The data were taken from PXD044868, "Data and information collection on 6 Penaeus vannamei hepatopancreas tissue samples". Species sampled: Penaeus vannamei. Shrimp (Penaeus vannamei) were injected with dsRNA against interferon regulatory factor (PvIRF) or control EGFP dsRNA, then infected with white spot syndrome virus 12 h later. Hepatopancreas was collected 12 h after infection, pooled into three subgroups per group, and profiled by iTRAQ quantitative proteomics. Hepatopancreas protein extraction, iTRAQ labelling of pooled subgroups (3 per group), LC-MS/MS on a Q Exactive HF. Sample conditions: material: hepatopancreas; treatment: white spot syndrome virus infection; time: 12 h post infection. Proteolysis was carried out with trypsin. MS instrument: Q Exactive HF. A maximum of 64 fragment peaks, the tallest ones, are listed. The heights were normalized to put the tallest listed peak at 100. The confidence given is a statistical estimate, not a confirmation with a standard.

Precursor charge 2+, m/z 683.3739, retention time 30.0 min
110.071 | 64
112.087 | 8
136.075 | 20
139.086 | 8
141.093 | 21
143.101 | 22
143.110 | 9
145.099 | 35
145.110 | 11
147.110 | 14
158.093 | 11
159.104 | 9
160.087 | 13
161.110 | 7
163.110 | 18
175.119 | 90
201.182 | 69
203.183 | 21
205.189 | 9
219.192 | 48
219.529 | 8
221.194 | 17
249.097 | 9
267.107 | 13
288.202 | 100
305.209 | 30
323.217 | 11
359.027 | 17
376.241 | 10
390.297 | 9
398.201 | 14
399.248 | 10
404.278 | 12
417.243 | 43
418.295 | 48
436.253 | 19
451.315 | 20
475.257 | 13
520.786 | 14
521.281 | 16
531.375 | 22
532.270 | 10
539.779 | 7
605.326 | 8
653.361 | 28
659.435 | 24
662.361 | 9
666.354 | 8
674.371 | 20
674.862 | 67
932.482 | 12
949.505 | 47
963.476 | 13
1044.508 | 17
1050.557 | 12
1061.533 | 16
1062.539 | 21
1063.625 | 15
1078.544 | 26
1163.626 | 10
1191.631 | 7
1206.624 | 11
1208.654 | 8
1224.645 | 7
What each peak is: y1 +R = 175.119, y2 +L = 288.202, y3 +E = 417.243, y4 +D = 532.270, b1 +[+304.2054]-M = 436.253, b5 = 949.505, b5^2+ = 475.257, b6 +E = 1078.544, b6^2+ = 539.779, b7 +L = 1191.631, y1-NH3 = 158.093, b5-NH3 = 932.482, a6 = 1050.557, parent-H2O^2+ = 674.371, parent-NH3^2+ = 674.862, imm. R-NH3 = 112.087
Proposed sequence: [+304.2054]-MLREDELR
Estimated probability: 98%
PTMs: an iTRAQ 8-plex tag on the N-terminus
Chemical formula: C50[13C]7H100N17[15N]O18S
Theoretical neutral mass: 1364.7389 Da
Share of listed intensity explained: 36%
Source protein: ADP-ribosylation factor (A0A5B9RV48)
Organism: Penaeus vannamei
Observed mass: 1364.733 Da
Stretches of unproven order: L2-E4